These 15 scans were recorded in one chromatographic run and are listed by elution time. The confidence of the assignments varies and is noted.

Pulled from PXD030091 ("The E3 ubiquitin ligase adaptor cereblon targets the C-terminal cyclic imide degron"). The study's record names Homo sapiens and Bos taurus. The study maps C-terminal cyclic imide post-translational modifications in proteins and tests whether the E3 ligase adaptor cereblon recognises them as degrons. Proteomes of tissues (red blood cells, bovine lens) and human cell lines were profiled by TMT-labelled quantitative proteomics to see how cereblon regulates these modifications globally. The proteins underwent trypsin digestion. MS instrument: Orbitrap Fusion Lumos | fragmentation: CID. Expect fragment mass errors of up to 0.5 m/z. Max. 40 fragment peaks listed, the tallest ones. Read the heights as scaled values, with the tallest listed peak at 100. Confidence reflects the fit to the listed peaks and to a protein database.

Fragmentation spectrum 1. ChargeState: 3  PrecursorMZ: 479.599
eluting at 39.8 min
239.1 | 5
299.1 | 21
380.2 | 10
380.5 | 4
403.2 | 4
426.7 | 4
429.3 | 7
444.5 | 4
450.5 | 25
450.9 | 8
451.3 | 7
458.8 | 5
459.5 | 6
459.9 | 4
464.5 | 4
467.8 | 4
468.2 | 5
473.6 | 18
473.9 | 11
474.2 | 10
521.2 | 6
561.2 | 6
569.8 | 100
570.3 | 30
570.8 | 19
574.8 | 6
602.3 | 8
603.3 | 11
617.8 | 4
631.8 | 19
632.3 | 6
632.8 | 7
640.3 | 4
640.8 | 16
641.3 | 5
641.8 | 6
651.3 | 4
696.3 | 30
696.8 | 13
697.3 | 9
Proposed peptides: unidentified
Observed mass: 1435.775 Da

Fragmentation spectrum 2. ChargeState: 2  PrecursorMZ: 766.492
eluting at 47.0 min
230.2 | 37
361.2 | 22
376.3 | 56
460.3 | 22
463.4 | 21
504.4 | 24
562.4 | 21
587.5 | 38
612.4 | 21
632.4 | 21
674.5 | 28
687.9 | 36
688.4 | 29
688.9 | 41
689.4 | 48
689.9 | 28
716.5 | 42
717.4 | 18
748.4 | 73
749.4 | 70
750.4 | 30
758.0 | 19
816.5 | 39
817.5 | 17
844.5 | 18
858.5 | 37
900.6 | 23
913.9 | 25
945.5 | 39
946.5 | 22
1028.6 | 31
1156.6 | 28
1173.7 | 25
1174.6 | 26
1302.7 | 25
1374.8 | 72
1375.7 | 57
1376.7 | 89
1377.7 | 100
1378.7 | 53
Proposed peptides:
1. [TMT6plex]-K[TMT6plex]EALQQK[TMT6plex], probability 50%
2. [TMT6plex]-K[TMT6plex]ELAQQK[TMT6plex], probability 40%
3. [TMT6plex]-K[TMT6plex]ELQAAGK[TMT6plex], probability 5%
Observed mass: 1530.969 Da
Peak assignments, assuming the first: {"y(1)": 376.3, "y(2)": 504.4, "b(1)": 587.5, "y(3)": 632.4, "a(2)": 688.4, "b(2)": 716.5, "b(2) M+1": 717.4, "y(5)": 816.5, "y(5) M+1": 817.5, "b(4)": 900.6, "y(6)": 945.5, "y(6) M+1": 946.5, "b(5)": 1028.6, "b(6)": 1156.6}

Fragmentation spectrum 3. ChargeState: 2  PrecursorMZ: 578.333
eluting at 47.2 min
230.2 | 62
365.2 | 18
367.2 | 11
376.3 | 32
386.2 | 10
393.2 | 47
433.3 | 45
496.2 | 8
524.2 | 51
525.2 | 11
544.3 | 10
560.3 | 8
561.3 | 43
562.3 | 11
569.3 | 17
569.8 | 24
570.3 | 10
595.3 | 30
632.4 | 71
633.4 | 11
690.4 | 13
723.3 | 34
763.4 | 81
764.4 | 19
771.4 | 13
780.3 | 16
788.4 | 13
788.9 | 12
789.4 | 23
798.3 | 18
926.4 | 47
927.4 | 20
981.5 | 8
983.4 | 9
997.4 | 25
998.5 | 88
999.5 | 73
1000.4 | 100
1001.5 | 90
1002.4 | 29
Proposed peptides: no confident match
Observed mass: 1154.651 Da

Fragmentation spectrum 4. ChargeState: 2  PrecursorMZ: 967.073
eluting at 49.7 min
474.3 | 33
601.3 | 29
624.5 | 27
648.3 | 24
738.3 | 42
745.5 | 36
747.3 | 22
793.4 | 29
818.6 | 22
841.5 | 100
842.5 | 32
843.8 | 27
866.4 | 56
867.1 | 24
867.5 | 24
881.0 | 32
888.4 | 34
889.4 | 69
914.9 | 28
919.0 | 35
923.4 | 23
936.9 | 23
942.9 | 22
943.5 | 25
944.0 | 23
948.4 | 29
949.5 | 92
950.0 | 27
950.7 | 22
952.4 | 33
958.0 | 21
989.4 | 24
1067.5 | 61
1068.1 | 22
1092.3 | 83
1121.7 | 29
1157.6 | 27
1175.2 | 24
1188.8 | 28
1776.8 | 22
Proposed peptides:
1. [TMT6plex]-LGNSHQPEK[TMT6plex]PLVR, probability 90%
Share of listed intensity explained: 31%; Protein match: Double-strand break repair protein MRE11 (MRE11, P49959); Observed mass: 1932.131 Da
Peak assignments: {"b(4)": 601.3, "b(5)": 738.3, "y(5)": 841.5, "y(5) M+1": 842.5, "b(6)": 866.4, "parent-H2O++": 958.0, "y(7)": 1067.5, "b(8)": 1092.3}

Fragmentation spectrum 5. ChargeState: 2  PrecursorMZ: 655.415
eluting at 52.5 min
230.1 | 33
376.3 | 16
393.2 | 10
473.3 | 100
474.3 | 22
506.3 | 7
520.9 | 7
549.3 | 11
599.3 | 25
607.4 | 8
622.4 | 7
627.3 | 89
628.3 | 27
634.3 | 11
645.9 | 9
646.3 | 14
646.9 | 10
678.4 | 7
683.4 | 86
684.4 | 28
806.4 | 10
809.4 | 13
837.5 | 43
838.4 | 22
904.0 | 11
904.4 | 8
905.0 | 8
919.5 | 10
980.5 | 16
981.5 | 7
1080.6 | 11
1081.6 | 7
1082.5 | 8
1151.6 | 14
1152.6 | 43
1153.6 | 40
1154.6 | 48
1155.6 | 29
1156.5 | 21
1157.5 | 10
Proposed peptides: unidentified
Observed mass: 1308.815 Da

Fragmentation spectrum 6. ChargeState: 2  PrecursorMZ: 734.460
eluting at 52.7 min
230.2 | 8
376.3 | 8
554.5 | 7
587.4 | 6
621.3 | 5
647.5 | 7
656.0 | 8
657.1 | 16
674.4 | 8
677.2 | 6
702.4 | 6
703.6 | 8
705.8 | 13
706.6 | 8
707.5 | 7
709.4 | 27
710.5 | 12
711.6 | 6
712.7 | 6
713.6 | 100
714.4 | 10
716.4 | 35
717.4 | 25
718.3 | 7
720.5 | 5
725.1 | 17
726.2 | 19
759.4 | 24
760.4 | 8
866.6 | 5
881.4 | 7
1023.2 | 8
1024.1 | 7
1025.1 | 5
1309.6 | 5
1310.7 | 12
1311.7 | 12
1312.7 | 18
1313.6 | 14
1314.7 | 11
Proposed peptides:
1. [TMT6plex]-K[TMT6plex]GDYLGK[TMT6plex], probability 85%
2. something unlisted, probability 15%
Share of listed intensity explained: 17%; Observed mass: 1466.905 Da
Peak assignments: {"y(1)": 376.3, "b(1)": 587.4, "y(4)": 709.4, "y(4) M+1": 710.5, "b(3)": 759.4, "b(3) M+1": 760.4, "y(6)": 881.4}

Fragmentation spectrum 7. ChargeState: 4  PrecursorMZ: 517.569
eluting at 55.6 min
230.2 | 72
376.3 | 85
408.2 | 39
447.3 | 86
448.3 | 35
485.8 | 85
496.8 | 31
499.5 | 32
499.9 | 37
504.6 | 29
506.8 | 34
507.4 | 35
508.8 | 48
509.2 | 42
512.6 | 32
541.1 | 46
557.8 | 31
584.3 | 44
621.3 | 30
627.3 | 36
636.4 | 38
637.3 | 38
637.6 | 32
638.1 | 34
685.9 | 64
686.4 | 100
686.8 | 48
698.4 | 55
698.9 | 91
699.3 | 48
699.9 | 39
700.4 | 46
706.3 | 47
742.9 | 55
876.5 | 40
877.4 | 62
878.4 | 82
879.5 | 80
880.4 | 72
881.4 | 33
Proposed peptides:
1. [TMT6plex]-K[TMT6plex]LDAQVQELHAK[TMT6plex], probability 95%
Share of listed intensity explained: 25%; Observed mass: 2066.247 Da
Peak assignments: {"y(1)": 376.3, "y(2)": 447.3, "y(2) M+1": 448.3, "b(6)++": 557.8, "y(3)": 584.3, "b(7)++": 621.3, "y(9)++": 627.3, "b(8)++": 686.4, "b(9)++": 742.9}

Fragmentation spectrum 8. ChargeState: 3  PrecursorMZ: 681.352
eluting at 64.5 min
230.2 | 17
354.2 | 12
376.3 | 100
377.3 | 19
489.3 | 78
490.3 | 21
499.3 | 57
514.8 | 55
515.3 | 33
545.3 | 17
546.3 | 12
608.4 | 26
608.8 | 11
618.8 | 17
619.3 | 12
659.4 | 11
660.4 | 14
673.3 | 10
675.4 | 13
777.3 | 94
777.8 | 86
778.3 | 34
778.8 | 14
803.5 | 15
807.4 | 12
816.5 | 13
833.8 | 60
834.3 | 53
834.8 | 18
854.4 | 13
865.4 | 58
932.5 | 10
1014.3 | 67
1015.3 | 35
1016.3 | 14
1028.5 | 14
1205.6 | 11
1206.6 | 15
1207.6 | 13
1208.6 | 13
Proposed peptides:
1. [TMT6plex]-SSFESSC[Carbamidomethyl]PQQWIK[TMT6plex], probability 98%
Share of listed intensity explained: 50%; Observed mass: 2041.034 Da
Peak assignments: {"y(1)": 376.3, "y(1) M+1": 377.3, "y(2)": 489.3, "y(2) M+1": 490.3, "y(6)++": 514.8, "y(9)-NH3++ or y(9)-H2O++": 673.3, "y(3)": 675.4, "b(11)++": 777.3, "y(4)": 803.5, "b(12)++": 833.8, "b(6)": 854.4, "b(7)": 1014.3, "b(7) M+1": 1015.3, "y(6)": 1028.5}

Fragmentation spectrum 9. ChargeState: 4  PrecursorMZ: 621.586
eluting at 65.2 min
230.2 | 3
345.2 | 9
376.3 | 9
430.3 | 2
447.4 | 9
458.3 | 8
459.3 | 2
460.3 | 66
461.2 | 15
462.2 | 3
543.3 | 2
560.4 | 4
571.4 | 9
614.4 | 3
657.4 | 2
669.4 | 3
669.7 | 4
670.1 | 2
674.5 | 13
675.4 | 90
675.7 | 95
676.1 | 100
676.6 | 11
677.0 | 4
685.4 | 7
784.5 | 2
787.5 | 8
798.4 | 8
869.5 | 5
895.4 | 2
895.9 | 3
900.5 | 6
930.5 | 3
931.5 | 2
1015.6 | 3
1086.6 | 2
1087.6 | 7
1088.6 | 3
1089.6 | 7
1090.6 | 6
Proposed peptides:
1. [TMT6plex]-LSDLQTQLSHEIQSDVLTIN, probability 65%
2. something unlisted, probability 35%
Observed mass: 2482.315 Da
Peak assignments: {"b(2)": 430.3, "y(4)": 460.3, "y(4) M+1": 461.2, "y(6)-NH3": 657.4, "y(12)-H2O++": 669.4, "y(6)": 674.5, "b(6)-H2O": 869.5, "b(7)": 1015.6}

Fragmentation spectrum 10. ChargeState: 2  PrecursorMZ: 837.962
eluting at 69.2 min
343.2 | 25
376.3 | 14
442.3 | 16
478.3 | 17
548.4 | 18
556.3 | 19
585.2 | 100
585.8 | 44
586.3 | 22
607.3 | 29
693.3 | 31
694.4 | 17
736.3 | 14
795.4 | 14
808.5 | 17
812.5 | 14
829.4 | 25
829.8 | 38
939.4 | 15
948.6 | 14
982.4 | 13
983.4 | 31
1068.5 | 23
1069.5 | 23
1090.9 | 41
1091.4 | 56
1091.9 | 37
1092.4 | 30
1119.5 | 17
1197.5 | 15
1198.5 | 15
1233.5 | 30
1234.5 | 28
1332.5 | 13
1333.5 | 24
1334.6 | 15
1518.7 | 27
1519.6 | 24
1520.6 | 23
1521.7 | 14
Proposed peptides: not identified
Observed mass: 1673.909 Da

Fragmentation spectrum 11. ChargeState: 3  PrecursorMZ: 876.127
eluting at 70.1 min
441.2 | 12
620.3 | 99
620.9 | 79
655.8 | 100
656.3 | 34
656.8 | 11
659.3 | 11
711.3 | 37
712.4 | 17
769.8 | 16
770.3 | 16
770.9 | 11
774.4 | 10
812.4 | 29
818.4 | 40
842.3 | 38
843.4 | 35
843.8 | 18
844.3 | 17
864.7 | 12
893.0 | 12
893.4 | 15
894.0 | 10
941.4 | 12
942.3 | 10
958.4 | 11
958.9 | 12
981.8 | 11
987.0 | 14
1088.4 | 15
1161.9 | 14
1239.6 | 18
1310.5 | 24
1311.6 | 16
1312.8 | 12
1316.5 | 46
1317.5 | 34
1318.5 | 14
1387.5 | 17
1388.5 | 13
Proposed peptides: no peptide assigned
Observed mass: 2625.359 Da

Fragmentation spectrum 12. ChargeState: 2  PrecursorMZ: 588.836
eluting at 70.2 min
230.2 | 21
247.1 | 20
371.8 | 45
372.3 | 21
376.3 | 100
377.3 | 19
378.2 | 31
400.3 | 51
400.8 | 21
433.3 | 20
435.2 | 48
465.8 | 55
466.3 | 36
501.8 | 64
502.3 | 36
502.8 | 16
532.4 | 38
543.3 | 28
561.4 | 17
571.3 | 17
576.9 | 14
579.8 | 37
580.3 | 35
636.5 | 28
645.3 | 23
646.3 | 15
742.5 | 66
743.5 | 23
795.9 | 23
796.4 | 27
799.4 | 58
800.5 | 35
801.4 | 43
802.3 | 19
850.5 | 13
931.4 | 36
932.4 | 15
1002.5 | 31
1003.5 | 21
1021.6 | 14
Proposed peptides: unidentified
Observed mass: 1175.657 Da

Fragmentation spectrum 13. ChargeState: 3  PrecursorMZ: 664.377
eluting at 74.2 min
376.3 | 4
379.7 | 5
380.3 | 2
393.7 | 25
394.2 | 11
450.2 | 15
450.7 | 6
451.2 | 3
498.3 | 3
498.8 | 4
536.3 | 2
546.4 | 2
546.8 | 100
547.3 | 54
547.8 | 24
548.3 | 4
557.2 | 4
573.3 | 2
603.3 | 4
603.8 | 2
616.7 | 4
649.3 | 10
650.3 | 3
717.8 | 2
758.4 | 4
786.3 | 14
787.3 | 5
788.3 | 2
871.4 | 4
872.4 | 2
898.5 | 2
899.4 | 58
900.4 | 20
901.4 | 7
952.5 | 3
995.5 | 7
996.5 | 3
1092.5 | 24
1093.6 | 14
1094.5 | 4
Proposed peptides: no peptide assigned
Observed mass: 1990.109 Da

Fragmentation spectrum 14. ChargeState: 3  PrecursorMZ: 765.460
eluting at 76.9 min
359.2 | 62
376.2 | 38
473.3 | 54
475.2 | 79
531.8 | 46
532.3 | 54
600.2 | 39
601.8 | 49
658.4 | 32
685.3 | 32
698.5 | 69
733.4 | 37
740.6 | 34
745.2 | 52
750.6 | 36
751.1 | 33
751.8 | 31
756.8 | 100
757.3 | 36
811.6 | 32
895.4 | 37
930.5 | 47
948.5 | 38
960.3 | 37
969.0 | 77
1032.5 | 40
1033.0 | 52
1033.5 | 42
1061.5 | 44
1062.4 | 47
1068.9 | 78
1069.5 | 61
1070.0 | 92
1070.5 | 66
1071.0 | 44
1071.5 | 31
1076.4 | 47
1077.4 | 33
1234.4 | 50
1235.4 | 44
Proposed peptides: not identified
Observed mass: 2293.358 Da

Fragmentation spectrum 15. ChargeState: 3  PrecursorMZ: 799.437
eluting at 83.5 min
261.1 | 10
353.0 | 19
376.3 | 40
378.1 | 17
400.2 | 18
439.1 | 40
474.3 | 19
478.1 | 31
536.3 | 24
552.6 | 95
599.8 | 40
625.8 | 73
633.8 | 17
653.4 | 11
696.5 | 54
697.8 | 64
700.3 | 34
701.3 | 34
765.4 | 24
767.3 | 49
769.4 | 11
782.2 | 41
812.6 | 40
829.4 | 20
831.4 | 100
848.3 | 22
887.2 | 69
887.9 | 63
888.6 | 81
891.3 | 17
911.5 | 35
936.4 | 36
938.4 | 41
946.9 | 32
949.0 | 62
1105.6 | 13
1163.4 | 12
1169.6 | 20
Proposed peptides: unidentified
Observed mass: 2395.289 Da